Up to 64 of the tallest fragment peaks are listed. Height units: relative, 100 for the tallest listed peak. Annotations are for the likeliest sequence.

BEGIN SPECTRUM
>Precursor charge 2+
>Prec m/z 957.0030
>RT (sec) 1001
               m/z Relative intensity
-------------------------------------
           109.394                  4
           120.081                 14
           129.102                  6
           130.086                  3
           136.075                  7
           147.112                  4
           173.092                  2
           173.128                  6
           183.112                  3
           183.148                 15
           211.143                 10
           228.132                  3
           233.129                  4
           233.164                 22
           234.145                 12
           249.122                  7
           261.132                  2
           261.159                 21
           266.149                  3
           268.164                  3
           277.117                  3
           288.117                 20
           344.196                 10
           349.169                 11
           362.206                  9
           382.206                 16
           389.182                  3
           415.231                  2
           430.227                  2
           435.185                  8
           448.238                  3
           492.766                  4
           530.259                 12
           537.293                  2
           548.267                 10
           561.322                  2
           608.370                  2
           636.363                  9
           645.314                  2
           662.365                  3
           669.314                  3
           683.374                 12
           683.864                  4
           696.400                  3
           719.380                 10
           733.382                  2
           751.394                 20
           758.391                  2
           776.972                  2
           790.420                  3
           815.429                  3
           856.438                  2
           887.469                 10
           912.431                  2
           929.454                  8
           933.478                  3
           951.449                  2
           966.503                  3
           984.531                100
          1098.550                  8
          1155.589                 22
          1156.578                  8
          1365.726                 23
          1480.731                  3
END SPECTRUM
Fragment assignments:
y1 +K	147.112
y2 +S	234.145
y3 +D	349.169
y4 +V	448.238
y5 +L	561.322
y6 +T	662.365
y7 +G	719.380
y8 +A	790.420
y9 +P	887.469
y10 +P	984.531
y10 2+	492.766
y11 +N	1098.550
y12 +G	1155.589
y14 +PI	1365.726
y14 2+	683.374
y15 +D	1480.731
b2 +LF	261.159
b3 +T	362.206
b5 +AD	548.267
b6 +P	645.314
b7 +I	758.391
b8 +G	815.429
b9 +N	929.454
y1-H2O	129.102
y1-NH3	130.086
y4-H2O	430.227
y10-H2O	966.503
b3-H2O	344.196
b4-H2O	415.231
b5-H2O	530.259
b9-NH3	912.431
a2	233.164
internal-TA	173.092
internal-PI-CO	183.148
internal-PI	211.143
internal-FT	249.122
internal-PPA	266.149
internal-PIG	268.164
internal-TAD	288.117
internal-PIGN	382.206
internal-FTAD	435.185
F immonium	120.081
Putative IDs: {"LFTADPIGNPPAGTLVDSK": "near certain, 99%"}
Modifications: none | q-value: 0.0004 | Source protein: Argonaut-like protein (agnB, Q54G64) | Organism: Dictyostelium discoideum | Observed mass: 1911.991 Da | Order not fixed by the main ion series: L1-F2

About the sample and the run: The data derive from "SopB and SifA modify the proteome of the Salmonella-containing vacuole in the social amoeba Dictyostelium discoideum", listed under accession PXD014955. Species in the dataset: Dictyostelium discoideum and Salmonella enterica subsp. enterica serovar Typhimurium str. 14028S. Conditions of this sample: fraction: gel slice 3. The protease used was trypsin. Spectra were recorded on Q Exactive using HCD fragmentation.